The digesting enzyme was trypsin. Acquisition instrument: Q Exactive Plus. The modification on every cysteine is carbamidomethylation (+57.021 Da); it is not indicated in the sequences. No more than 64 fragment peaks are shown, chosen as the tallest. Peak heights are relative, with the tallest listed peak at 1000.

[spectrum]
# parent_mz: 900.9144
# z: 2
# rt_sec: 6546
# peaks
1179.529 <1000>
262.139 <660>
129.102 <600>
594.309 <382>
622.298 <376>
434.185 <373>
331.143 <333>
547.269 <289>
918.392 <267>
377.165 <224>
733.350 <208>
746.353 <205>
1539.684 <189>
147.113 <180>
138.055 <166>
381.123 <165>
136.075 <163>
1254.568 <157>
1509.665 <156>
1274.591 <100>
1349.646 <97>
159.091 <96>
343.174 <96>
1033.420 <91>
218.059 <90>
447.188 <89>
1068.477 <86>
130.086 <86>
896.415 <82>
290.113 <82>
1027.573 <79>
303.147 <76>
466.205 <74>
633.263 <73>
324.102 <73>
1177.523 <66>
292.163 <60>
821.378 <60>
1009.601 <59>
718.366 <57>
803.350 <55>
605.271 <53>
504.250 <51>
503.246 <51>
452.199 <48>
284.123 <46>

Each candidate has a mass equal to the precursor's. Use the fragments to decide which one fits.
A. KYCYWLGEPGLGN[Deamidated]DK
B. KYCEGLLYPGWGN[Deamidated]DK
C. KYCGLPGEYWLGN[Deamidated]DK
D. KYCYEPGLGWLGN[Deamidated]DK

The answer is KYCGLPGEYWLGN[Deamidated]DK, option C. Match counts for b and y ions: 11 for A, 9 for B, 16 for C and 13 for D.

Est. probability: 99%
Ion assignments:
147.11 y1+
262.14 y2+
377.17 y3+
434.19 y4+
547.27 y5+
733.35 y6+
896.42 y7+
1179.53 y10+
1349.65 y12+
1509.67 y13+
292.16 b2+
452.20 b3+
622.30 b5+
1068.48 b9+
1254.57 b10+
1539.68 b13+
129.10 y1-H2O+
130.09 y1-NH3+
1274.59 y11-H2O+
605.27 b5-NH3+
594.31 a5+
218.06 int(CG)
284.12 int(PGE)
324.10 int(YC)
331.14 int(CGL)
381.12 int(YCG)
447.19 int(PGEY)
633.26 int(PGEYW)
746.35 int(PGEYWL)
136.08 imm Y
159.09 imm W